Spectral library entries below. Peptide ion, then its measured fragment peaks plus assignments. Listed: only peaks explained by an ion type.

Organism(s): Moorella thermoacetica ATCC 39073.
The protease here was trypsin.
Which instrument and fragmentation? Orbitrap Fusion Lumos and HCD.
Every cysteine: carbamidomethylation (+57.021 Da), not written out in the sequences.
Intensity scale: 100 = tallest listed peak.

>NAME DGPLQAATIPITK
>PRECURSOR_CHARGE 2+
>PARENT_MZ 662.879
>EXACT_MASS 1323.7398
M/Z|Relative intensity|annotation
127.087|2|internal GP-CO
129.103|3|y1-H2O
130.086|2|y1-NH3
147.113|4|y1
155.082|3|internal GP
183.149|15|internal PL-CO
211.144|9|internal PL
226.119|2|internal AAT-H2O
230.151|3|y2-H2O
244.130|2|internal AAT
248.161|18|y2
252.098|7|b3-H2O
268.165|3|internal GPL
270.109|34|b3
312.192|7|internal TIP
339.203|15|internal PLQ
355.199|18|a4
365.181|4|b4-H2O
383.191|9|b4
396.226|3|internal GPLQ
410.240|2|internal PLQA
440.290|5|y4-H2O
458.298|100|y4
462.780|6|y9-H2O++
494.224|2|b5-NH3
511.252|6|b5
568.341|4|y11-NH3++
571.383|8|y5
576.855|7|y11++
582.286|5|b6
653.324|2|b7
672.430|12|y6
736.366|4|b8-H2O
743.468|29|y7
796.497|2|y8-H2O
814.505|55|y8
849.454|3|b9-H2O
924.547|3|y9-H2O
925.536|14|y9-NH3
942.563|27|y9
1055.645|6|y10
Confidence: 99%

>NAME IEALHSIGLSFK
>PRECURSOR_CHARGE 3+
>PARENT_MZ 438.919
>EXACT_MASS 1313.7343
M/Z|Relative intensity|annotation
110.072|60|immonium H
120.081|38|immonium F
129.103|40|y1-H2O
130.087|29|y1-NH3
147.113|48|y1
183.113|11|internal SI-H2O
201.088|16|internal EA
201.124|13|internal SI
215.139|54|a2
225.098|11|internal HS
243.134|29|b2
251.150|13|internal LH
294.181|34|y2
296.162|15|b3-H2O
322.186|17|internal ALH
381.215|34|y3
435.745|32|y8-H2O++
444.751|88|y8++
451.229|13|internal EALH
494.300|10|y4
501.292|16|y9++
536.812|20|y10++
551.320|47|y5
592.328|49|y11-H2O++
601.331|30|y11++
633.342|11|b6-H2O
664.405|34|y6
751.435|100|y7
803.442|10|b8-H2O
888.496|36|y8
Confidence: 99%

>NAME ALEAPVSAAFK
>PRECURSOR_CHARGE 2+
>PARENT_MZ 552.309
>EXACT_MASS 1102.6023
M/Z|Relative intensity|annotation
129.102|2|y1-H2O
147.113|4|y1
157.134|95|a2
169.097|1|internal AP
169.134|7|internal PV-CO
173.092|4|internal EA-CO
183.076|2|internal EA-H2O
185.129|55|b2
197.129|4|internal PV
201.087|5|internal EA
215.140|3|internal LE-CO
230.113|2|internal SAA
243.134|7|internal LE
266.151|2|internal PVS-H2O
268.166|1|internal APV
284.161|5|internal PVS
286.175|2|a3
294.182|6|y2
296.162|1|b3-H2O
314.171|30|b3
351.203|2|y7-H2O++
355.198|6|internal APVS
357.215|1|a4
360.208|33|y7++
365.218|9|y3
377.183|2|internal SAAF
385.209|5|b4
395.728|3|y8++
426.235|14|internal PVSAA
436.255|7|y4
523.288|25|y5
573.305|7|internal PVSAAF
622.357|8|y6
701.395|2|y7-H2O
719.409|100|y7
772.434|1|y8-H2O
790.446|45|y8
901.478|9|y9-H2O
919.488|57|y9
1032.569|1|y10
Confidence: 99%